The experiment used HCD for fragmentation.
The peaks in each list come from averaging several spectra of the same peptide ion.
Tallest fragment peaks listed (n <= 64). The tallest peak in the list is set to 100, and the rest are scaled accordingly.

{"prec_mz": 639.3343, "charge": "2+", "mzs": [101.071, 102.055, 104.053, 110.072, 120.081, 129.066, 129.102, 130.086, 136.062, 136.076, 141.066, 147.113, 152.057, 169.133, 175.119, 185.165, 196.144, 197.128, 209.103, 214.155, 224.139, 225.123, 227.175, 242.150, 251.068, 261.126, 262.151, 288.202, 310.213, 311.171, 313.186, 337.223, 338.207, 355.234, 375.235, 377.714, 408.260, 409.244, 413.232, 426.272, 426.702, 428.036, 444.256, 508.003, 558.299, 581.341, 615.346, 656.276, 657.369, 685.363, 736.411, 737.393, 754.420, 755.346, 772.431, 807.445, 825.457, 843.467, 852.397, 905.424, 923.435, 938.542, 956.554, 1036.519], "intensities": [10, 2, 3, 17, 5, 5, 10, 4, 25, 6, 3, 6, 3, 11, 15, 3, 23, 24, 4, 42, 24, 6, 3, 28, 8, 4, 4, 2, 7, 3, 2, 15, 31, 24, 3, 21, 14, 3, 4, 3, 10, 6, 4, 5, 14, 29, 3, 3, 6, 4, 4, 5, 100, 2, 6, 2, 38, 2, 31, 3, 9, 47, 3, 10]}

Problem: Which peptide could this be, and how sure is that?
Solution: QLLAPVNS[Phospho]ISR
Conf.: 98%
Other possibilities: n/a

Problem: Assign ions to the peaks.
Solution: 754.420 (y7-H3PO4); 938.542 (y9-H3PO4); 214.155 (a2); 825.457 (y8-H3PO4); 852.397 (y7); 338.207 (b3-NH3); 242.150 (b2); 355.234 (b3); 224.139 (b2-H2O); 197.128 (internal-PV); 377.714 (y7-H3PO4²⁺); 175.119 (y1); 337.223 (b3-H2O); 408.260 (b4-H2O); 558.299 (y5-H3PO4); 169.133 (internal-PV-CO); 426.702 (y7²⁺); 101.071 (a1); 1036.519 (y9); 923.435 (y8); 657.369 (y6-H3PO4); 225.123 (b2-NH3); 413.232 (y8-H3PO4²⁺); 262.151 (y2); 444.256 (y4-H3PO4); 426.272 (b4); 656.276 (y5); 375.235 (y3); 227.175 (internal-LL); 905.424 (y8-H2O); 409.244 (b4-NH3); 311.171 (internal-PVN); 755.346 (y6)